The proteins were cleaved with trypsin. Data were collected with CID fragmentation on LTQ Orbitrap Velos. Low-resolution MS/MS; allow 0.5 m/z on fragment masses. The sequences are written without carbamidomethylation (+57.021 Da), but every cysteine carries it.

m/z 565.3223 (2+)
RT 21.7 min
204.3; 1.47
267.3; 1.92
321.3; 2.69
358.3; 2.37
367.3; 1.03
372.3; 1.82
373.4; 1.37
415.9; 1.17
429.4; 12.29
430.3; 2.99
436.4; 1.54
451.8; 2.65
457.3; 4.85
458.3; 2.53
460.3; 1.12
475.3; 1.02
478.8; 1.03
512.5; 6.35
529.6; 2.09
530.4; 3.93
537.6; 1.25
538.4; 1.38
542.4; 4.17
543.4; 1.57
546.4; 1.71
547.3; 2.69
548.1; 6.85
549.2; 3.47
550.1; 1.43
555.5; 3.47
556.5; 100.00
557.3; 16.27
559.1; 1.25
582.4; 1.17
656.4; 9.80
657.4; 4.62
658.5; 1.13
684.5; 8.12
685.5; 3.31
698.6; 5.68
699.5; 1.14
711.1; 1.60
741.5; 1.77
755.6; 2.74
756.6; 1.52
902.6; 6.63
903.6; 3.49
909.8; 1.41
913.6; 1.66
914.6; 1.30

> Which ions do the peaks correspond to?
y5	429.4
y6 +L	542.4
y7 +N	656.4
y8 +V	755.6
y9 +F	902.6
y9(2+)	451.8
b3-NH3	358.3
b4-NH3	457.3
b6-NH3	684.5
prec-H2O(2+)	556.5
y5+i	430.3
y6+i	543.4
y7+i	657.4
b6-NH3+i	685.5
y8+i	756.6
y9+i	903.6

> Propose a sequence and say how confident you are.
1) QVFVNLGPAGK [0.99]

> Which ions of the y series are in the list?
y5, y6, y7, y8 and y9.